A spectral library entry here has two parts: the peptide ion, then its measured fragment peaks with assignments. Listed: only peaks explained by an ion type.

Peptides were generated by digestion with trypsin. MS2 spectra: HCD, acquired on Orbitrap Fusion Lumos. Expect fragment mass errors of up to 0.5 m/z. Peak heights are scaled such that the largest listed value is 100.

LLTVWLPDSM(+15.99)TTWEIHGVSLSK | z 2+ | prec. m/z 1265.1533
159.1(11) [immonium W],
227.2(18) [b2],
300.3(16) [a3],
310.3(32) [b3-H2O],
328.3(28) [b3],
399.3(22) [a4],
409.3(36) [b4-H2O],
410.3(12) [b4-H2O+i],
427.3(17) [b4],
434.3(21) [y4],
585.4(19) [a5],
590.3(17) [y6],
595.4(44) [b5-H2O],
596.4(17) [b5-H2O+i],
613.4(43) [b5],
614.4(13) [b5+i],
708.5(17) [b6-H2O],
726.5(25) [b6],
727.4(38) [y7],
728.4(13) [y7+i],
840.5(17) [y8],
902.7(37) [y16^2],
969.5(12) [y9],
1052.3(13) [y18^2],
1148.6(13) [b20^2],
1357.7(10) [y12],
1591.8(12) [y14],
1592.9(9) [y14+i],
1785.9(11) [y16-H2O],
1803.9(100) [y16],
1804.9(97) [y16+i],
1917.1(12) [y17],
1918.0(12) [y17+i]
Reliability: very likely, 95%

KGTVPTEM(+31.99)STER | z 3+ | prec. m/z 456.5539
175.1(24) [y1],
304.2(20) [y2],
368.2(27) [b4-H2O],
386.3(83) [b4],
405.3(30) [y3],
439.1(66) [b8^2],
492.3(87) [y4],
493.3(16) [y4+i],
566.4(36) [b6-H2O],
584.4(23) [b6],
655.3(100) [y5],
656.3(30) [y5+i],
713.4(15) [b7],
784.4(56) [y6],
785.4(18) [y6+i],
885.4(15) [y7]
Reliability: very likely, 90%

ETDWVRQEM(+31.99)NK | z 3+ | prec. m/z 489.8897
147.1(7) [y1],
159.1(42) [immonium W],
203.1(6) [a2],
261.2(7) [y2],
419.1(80) [y6^2],
424.2(6) [y3],
468.9(100) [y7^2],
562.0(47) [y8^2],
619.5(48) [y9^2],
670.1(10) [y10^2],
681.3(5) [y5]
Reliability: very likely, 90%